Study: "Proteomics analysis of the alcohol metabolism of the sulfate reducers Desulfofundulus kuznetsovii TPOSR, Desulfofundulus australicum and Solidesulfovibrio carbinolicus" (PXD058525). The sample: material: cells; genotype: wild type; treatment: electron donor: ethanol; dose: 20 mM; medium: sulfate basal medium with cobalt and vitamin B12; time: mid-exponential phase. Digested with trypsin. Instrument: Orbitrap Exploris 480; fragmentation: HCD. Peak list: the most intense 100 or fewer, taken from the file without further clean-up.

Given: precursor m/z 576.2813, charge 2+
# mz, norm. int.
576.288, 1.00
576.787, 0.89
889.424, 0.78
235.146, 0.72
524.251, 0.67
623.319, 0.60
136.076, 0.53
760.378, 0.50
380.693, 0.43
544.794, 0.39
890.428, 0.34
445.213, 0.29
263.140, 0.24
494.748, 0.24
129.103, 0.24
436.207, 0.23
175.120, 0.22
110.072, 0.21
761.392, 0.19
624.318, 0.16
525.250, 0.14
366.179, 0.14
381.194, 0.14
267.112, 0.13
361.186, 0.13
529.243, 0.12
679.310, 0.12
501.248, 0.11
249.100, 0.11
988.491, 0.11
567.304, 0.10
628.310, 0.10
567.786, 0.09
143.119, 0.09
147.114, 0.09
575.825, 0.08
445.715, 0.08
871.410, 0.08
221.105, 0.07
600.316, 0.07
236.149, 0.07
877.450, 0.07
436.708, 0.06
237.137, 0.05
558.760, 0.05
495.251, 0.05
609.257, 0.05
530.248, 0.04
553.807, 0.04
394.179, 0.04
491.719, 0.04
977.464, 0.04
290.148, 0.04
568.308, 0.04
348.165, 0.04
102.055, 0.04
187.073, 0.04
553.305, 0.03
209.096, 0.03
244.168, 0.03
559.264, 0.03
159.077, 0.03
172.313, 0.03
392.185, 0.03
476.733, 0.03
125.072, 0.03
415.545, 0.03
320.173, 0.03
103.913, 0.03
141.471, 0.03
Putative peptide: YVEHVYGER (prob. 0.99)
Formula: C52H74N14O16
Mass error: +6.4 ppm
Explained intensity: 66%
Bond coverage: 7 of 8
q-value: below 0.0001
Protein match: 4Fe-4S ferredoxin-type domain-containing protein (C3Y92_14640, A0A4P6HNZ1)
Position in protein: 217-225
Order taken from the database: G7-E8
Fragment ions: 175.120 -> y1; 361.186 -> y3; 524.251 -> y4; 623.319 -> y5; 760.378 -> y6; 380.693 -> y6 2+; 889.424 -> y7; 445.213 -> y7 2+; 988.491 -> y8; 494.748 -> y8 2+; 263.140 -> b2; 392.185 -> b3; 529.243 -> b4; 628.310 -> b5; 871.410 -> y7-H2O; 436.207 -> y7-H2O 2+; 235.146 -> a2; 501.248 -> a4; 600.316 -> a5; 159.077 -> int GE-CO; 187.073 -> int GE; 237.137 -> int HV; 249.100 -> int EH-H2O; 267.112 -> int EH; 366.179 -> int VEH; 102.055 -> imm. E; 110.072 -> imm. H; 136.076 -> imm. Y; 236.149 -> a2 isotope; 381.194 -> y6 2+ isotope; 436.708 -> y7-H2O 2+ isotope; 445.715 -> y7 2+ isotope; 495.251 -> y8 2+ isotope; 525.250 -> y4 isotope; 530.248 -> b4 isotope; 624.318 -> y5 isotope; 890.428 -> y7 isotope